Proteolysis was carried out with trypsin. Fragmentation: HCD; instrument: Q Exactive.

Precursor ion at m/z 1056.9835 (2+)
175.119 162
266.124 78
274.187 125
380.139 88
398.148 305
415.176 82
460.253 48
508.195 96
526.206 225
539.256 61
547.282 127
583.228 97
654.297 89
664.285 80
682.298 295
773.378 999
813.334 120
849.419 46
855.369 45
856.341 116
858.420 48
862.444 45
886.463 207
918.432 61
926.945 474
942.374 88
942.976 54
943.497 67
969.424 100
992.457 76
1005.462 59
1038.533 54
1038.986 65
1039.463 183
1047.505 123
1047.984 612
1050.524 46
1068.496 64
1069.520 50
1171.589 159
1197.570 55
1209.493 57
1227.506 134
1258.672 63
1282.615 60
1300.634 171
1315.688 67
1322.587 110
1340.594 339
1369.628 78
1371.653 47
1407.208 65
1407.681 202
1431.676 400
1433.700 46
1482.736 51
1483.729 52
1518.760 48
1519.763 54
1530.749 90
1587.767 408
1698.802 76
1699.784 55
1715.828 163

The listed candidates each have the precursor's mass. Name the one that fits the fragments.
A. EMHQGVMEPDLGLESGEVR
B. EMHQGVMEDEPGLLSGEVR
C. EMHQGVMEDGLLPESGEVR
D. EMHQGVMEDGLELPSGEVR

C: EMHQGVMEDGLLPESGEVR. Ion matches (b and y): 19 for A, 19 for B, 23 for C and 21 for D.

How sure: almost certain
Fragment assignments: 175.119 (y1), 266.124 (internal-HQ), 274.187 (y2), 380.139 (b3-H2O), 398.148 (b3), 460.253 (y4), 508.195 (b4-H2O), 526.206 (b4), 547.282 (y5), 583.228 (b5), 654.297 (a6), 664.285 (b6-H2O), 682.298 (b6), 773.378 (y7), 813.334 (b7), 858.420 (y16 2+), 886.463 (y8), 918.432 (y17-NH3 2+), 926.945 (y17 2+), 942.374 (b8), 992.457 (y18 2+), 1047.984 (p-H2O 2+), 1171.589 (y11), 1209.493 (b11-H2O), 1227.506 (b11), 1282.615 (y12-H2O), 1300.634 (y12), 1322.587 (b12-H2O), 1340.594 (b12), 1431.676 (y13), 1530.749 (y14), 1587.767 (y15), 1698.802 (y16-NH3), 1715.828 (y16)